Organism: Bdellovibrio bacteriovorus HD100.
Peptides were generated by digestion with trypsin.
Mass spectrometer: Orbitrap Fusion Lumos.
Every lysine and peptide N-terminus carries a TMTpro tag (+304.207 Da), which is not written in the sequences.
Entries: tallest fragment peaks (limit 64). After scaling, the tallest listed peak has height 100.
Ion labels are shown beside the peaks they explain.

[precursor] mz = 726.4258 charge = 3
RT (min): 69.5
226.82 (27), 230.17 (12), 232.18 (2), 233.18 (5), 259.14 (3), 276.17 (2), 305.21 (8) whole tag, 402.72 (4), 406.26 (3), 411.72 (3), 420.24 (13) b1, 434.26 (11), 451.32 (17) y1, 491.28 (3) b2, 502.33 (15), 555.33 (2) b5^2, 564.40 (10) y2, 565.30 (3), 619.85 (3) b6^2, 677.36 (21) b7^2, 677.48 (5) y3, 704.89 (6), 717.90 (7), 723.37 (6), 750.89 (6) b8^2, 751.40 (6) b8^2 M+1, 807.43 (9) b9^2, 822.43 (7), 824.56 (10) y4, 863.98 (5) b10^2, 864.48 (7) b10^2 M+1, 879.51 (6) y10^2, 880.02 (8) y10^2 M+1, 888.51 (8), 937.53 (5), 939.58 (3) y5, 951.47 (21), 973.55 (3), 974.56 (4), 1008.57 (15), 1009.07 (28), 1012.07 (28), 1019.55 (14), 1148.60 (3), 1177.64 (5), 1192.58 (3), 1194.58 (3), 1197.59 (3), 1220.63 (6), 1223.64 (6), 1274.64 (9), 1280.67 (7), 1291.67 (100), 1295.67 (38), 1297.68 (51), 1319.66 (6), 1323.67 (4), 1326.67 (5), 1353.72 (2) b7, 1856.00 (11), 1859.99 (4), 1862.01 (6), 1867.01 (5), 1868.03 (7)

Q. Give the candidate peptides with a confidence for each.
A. DAGEKEDFLLK
Confidence: high, 99%
Other contenders: n/a
Further peaks fit a co-eluting peptide: EMGTVELLTR/2 at m/z 726.91, with y2 276.17, y4 502.33, b2 565.30, b4 723.37, b5 822.43, y8 888.51, b6 951.47, y9 1019.55, b8 1177.64